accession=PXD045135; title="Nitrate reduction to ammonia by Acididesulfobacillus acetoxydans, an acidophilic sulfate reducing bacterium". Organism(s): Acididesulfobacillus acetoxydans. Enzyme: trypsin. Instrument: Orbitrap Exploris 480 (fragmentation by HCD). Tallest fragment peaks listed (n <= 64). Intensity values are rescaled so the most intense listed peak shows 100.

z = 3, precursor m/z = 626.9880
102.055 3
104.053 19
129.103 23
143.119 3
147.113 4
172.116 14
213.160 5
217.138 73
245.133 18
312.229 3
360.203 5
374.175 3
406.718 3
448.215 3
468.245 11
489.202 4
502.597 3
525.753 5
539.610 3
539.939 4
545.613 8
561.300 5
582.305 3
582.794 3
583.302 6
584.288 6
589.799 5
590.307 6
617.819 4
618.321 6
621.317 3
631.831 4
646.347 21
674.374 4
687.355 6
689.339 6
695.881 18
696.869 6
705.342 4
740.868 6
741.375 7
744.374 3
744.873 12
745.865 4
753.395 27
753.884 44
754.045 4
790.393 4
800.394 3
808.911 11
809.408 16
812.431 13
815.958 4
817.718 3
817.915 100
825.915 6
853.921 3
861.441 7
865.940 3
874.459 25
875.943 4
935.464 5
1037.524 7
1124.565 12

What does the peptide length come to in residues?
15 residues.

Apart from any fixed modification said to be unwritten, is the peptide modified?
No reportable modification.

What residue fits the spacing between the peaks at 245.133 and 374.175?
That is a gap of 129.042, so it matches glutamate (E) (residue mass 129.043).

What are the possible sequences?
MIEDVLKDSEERMRK, near certain, 99%

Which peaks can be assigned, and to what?
imm. E at 102.06 | imm. M at 104.05 | y1-H2O at 129.10 | y1 at 147.11 | int VL at 213.16 | a2 at 217.14 | b2 at 245.13 | y5++ at 360.20 | b3 at 374.18 | b7-NH3++ at 406.72 | y7++ at 468.25 | b4 at 489.20 | y12+++ at 502.60 | y8++ at 525.75 | y13+++ at 545.61 | y9++ at 589.80 | precursor-NH3+++ at 621.32 | y10++ at 646.35 | y11-NH3++ at 687.36 | y11++ at 695.88 | y12-NH3++ at 744.87 | y12++ at 753.40 | y13-H2O++ at 808.91 | y13-NH3++ at 809.41 | b7-NH3 at 812.43 | y13++ at 817.92 | y14-NH3++ at 865.94 | y14++ at 874.46 | y7 at 935.46